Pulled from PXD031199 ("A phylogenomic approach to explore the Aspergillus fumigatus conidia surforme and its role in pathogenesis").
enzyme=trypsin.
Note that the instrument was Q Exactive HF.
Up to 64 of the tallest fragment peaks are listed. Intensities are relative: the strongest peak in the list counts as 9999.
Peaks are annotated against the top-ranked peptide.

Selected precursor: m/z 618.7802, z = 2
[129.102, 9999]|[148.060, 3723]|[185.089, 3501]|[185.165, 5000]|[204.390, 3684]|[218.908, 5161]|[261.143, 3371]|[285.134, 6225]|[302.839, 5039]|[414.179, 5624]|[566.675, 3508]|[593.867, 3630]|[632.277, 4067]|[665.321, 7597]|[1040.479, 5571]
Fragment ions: 148.06 -> y1 +E | 285.13 -> b2 +FH | 414.18 -> b3 +E | 632.28 -> b5 +AF
Best hit: FHEAFLTQDE
Conf.: highly likely
Other possibilities: n/a
Mods: none
Calculated mass: 1235.5459 Da
Cleavages seen: 4 of 9
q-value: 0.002
Measured neutral mass: 1235.546 Da
Termini: one end was not made by the enzyme
Order not shown by the fragments: F1-H2, A4-F5, L6-D9